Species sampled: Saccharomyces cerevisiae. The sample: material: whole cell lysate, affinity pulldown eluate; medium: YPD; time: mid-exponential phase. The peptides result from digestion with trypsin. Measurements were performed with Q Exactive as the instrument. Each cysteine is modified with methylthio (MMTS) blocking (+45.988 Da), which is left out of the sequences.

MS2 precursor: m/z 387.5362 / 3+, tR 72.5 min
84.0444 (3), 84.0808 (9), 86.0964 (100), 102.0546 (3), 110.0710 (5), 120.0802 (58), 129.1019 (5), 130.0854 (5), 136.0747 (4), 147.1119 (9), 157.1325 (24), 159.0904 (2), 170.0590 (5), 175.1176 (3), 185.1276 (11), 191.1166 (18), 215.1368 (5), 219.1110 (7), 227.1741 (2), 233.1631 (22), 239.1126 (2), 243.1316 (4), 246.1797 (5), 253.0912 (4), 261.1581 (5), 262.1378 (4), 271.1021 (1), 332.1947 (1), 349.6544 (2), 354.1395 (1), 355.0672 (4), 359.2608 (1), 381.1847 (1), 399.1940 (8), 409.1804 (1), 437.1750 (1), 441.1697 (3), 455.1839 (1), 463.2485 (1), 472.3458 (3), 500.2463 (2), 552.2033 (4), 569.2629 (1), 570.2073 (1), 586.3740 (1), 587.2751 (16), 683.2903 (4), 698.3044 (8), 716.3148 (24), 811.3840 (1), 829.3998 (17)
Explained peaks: 147.1119 y1 +K; 262.1378 y2 +D; 399.1940 y3 +H; 500.2463 y4 +T; 587.2751 y5 +S; 716.3148 y6 +E; 829.3998 y7 +L; 185.1276 b2 +LA; 332.1947 b3 +F; 129.1019 y1-H2O; 130.0854 y1-NH3; 381.1847 y3-H2O; 569.2629 y5-H2O; 698.3044 y6-H2O; 349.6544 y6-H2O²⁺; 811.3840 y7-H2O; 157.1325 a2; 191.1166 int AF-CO; 215.1368 int LE-CO; 219.1110 int AF; 233.1631 int FL-CO; 239.1126 int TH; 243.1316 int LE; 253.0912 int HD; 261.1581 int FL; 354.1395 int THD; 441.1697 int STHD; 455.1839 int ESTH; 84.0444 Imm-E-H2O; 84.0808 Imm-K-NH3; 86.0964 Imm-L/I; 102.0546 Imm-E; 110.0710 Imm-H; 120.0802 Imm-F
Interpretation: LAFLESTHDK (very high)
PTMs: none
Elemental formula: C52H81N13O17
Mass error: -0.5 ppm
Bonds covered: 8 of 9
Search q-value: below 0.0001
Protein's organism: Saccharomyces cerevisiae
Observed mass: 1159.587 Da
Order not shown by the fragments: L1-A2